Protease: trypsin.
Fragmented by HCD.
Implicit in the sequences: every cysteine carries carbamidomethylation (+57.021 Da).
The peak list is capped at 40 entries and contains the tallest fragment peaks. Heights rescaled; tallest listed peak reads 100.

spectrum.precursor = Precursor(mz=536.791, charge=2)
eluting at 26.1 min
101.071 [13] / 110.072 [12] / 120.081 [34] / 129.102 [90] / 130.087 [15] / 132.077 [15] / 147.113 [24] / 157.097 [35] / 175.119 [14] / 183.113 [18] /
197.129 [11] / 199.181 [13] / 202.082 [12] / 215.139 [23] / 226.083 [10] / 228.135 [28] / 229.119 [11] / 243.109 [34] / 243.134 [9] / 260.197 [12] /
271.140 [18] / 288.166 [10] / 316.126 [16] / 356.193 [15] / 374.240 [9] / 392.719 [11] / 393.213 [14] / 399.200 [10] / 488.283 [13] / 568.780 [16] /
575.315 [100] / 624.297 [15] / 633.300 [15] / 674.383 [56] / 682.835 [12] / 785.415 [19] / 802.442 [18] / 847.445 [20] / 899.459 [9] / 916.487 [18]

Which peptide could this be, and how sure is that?
(+43.01)-LNQVSNNIK - good, 85%; alternatively other - speculative, 15%

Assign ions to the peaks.
575.315: y5, 129.102: a1, 674.383: y6, 157.097: b1, 243.109: int NQ, 228.135: int QV, 147.113: y1, 785.415: y7-NH3, 802.442: y7, 916.487: y8, 271.140: b2, 316.126: int SNN, 130.087: y1-NH3, 393.213: y7-NH3²⁺, 101.071: Q immonium, 488.283: y4, 202.082: int SN, 260.197: y2, 392.719: y7-H2O²⁺, 399.200: b3, 374.240: y3, 899.459: y8-NH3